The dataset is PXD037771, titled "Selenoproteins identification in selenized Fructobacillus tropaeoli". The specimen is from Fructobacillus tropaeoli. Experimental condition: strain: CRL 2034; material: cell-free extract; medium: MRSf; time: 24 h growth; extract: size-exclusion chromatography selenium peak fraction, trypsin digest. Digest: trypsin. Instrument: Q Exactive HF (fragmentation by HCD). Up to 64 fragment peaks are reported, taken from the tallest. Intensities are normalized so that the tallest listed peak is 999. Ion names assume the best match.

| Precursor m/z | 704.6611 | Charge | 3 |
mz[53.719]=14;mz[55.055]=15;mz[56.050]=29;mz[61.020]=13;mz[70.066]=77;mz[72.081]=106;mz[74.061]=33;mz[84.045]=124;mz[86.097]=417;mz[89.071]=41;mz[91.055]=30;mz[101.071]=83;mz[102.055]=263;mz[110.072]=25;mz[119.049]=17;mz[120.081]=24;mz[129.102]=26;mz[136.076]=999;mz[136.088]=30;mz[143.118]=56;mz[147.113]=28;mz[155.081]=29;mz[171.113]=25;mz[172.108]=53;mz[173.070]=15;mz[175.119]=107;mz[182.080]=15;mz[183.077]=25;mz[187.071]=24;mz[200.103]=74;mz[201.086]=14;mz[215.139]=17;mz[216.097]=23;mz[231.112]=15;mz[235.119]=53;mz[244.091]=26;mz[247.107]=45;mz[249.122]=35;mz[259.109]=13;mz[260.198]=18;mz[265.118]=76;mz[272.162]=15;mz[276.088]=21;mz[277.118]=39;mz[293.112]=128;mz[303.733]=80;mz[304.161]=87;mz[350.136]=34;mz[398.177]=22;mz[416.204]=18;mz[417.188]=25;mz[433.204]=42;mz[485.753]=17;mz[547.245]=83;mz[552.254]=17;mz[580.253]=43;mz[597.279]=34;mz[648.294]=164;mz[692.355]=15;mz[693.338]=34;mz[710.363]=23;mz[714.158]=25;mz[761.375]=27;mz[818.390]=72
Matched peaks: y1 +R 175.119, y2 +E 304.161, y3 +E 433.204, y4 +N 547.245, y5 +T 648.294, y6 +L 761.375, y7 +G 818.390, b2 +QA 200.103, b5 +PHY 597.279, b6 +I 710.363, y4-H2O^2 265.118, b2-NH3 183.077, b4-H2O 416.204, b4-NH3 417.188, b5-NH3 580.253, b6-H2O 692.355, b6-NH3 693.338, a1 101.071, a2 172.108, int(GL-CO) 143.118, int(GL) 171.113, int(EG) 187.071, int(LT) 215.139, int(TN) 216.097, int(PH) 235.119, int(NE) 244.091, int(GLT) 272.162, int(YE) 293.112, int(YEG) 350.136, imm(P) 70.066, imm(T) 74.061, imm(E-H2O) 84.045, imm(L/I) 86.097, imm(E) 102.055, imm(H) 110.072, imm(Y) 136.076
Candidate peptides:
* QAPHYIYEYEGLTNEER: almost certain
PTMs: none
Elemental formula: C94H134N24O32
Calculated monoisotopic mass: 2110.9596 Da
Error: +0.9 ppm
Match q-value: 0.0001
From protein: Glutamate--tRNA ligase (gltX, A0ABM9N0E0)
Location: 129-145
Species: Fructobacillus tropaeoli
Order not fixed by the main ion series: Q1-A2, P3-Y5, Y7-E10